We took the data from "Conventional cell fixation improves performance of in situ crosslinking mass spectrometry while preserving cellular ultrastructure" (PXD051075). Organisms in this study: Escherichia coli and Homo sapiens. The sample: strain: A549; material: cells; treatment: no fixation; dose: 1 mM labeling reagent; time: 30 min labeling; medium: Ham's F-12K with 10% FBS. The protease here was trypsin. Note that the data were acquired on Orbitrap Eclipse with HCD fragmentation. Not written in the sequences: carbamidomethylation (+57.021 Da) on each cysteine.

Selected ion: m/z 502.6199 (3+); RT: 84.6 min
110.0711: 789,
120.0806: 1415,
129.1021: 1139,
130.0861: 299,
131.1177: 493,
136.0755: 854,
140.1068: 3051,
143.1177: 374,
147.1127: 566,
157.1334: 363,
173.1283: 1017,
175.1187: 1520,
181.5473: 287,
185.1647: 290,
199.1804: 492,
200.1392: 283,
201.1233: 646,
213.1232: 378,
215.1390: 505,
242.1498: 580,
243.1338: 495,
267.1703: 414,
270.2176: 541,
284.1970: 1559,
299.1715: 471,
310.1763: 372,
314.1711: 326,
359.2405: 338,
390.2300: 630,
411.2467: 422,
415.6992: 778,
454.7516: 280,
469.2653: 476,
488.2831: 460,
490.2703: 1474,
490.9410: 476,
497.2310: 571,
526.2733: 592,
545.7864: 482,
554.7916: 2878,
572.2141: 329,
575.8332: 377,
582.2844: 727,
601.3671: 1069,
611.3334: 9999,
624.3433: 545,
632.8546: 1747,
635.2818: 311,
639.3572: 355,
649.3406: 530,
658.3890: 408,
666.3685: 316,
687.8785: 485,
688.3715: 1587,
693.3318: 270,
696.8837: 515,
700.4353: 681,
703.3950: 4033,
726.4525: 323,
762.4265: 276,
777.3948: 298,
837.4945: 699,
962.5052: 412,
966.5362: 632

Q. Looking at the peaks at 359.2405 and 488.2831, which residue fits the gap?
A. Observed 129.0426, residue mass 129.0426, matched to glutamate (E).

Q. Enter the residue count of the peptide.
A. Its length is 12 residues.

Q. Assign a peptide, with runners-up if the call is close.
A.
* LQNK(prop)EHVIEALR - 90%

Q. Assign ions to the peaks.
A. {"y(1)": 175.1187, "y(3)": 359.2405, "y(4)": 488.2831, "y(5)": 601.3671, "y(6)": 700.4353, "y(7)": 837.4945, "y(8)": 966.5362, "y(9)²⁺": 575.8332, "y(10)²⁺": 632.8546, "y(11)²⁺": 696.8837, "b(2)": 242.1498, "b(11)²⁺": 666.3685, "y(10)-NH3²⁺": 624.3433, "y(11)-H2O²⁺": 687.8785, "y(11)-NH3²⁺": 688.3715, "int(IEA)": 314.1711, "immonium H": 110.0711}